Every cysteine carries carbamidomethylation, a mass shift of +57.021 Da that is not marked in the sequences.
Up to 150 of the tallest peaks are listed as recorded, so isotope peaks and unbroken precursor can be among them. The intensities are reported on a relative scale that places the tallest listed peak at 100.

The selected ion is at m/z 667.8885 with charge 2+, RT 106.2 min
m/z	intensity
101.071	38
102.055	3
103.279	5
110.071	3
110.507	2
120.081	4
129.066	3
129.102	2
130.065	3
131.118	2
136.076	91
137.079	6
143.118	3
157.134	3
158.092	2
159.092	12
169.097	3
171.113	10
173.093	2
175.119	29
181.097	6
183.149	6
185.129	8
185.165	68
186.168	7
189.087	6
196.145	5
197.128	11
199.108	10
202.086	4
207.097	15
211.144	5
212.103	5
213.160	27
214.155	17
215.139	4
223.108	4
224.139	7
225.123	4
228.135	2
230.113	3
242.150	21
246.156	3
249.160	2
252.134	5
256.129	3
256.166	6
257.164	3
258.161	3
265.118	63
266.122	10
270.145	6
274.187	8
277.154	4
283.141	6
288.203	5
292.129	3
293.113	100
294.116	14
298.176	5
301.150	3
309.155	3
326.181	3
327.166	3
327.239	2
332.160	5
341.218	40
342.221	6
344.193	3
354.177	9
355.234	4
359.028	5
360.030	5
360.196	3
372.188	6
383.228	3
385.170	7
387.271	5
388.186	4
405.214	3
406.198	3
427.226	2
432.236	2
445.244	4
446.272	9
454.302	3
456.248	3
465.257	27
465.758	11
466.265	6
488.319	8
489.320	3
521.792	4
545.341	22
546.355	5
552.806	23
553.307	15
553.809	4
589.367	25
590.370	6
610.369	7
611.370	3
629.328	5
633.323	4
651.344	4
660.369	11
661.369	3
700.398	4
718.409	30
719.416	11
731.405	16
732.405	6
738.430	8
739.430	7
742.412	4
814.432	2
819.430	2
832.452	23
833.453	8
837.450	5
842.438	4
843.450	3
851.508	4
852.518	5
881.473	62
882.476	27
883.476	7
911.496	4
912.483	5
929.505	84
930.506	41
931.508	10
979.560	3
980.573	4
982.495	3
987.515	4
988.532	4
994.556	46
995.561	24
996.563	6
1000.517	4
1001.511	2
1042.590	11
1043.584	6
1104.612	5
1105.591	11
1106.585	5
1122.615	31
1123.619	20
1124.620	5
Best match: VIQLYETTIVR (almost certain, 99%)
Modifications: none | Formula: C61H103N15O18 | Bonds covered: 9 of 10 | Taxon: Chlamydomonas reinhardtii | Neutral mass: 1333.762 Da
Interpreted peaks: immonium Q (101.071); immonium E (102.055); immonium Y (136.076); immonium Y M+1 (137.079); y1-17 (158.092); y1 (175.119); a2 (185.165); a2 M+1 (186.168); b2 (213.160); y2-17 (257.164); y2 (274.187); b3 (341.218); b3 M+1 (342.221); IQL internal (355.234); y3 (387.271); LYE-18 internal (388.186); QLY internal (405.214); LYE internal (406.198); y7-18(2+) (432.236); b4 (454.302); y4 (488.319); y4 M+1 (489.320); y9-18(2+) (552.806); y9-18(2+) M+1 (553.307); y9-18(2+) M+2 (553.809); y5 (589.367); y5 M+1 (590.370); y6-18 (700.398); y6 (718.409); y6 M+1 (719.416); y7 (881.473); y7 M+1 (882.476); y7 M+2 (883.476); y8 (994.556); y8 M+1 (995.561); y8 M+2 (996.563); y9-18 (1104.612); y9-17 (1105.591); y9-17 M+1 (1106.585); y9 (1122.615); y9 M+1 (1123.619); y9 M+2 (1124.620)

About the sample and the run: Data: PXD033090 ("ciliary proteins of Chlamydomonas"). The analysed material came from Chlamydomonas reinhardtii. The sample: strain: 21gr (CC-1690, mt+); genotype: wild type; material: cilia. The digestion used trypsin. Run on Q Exactive HF, fragmented with HCD.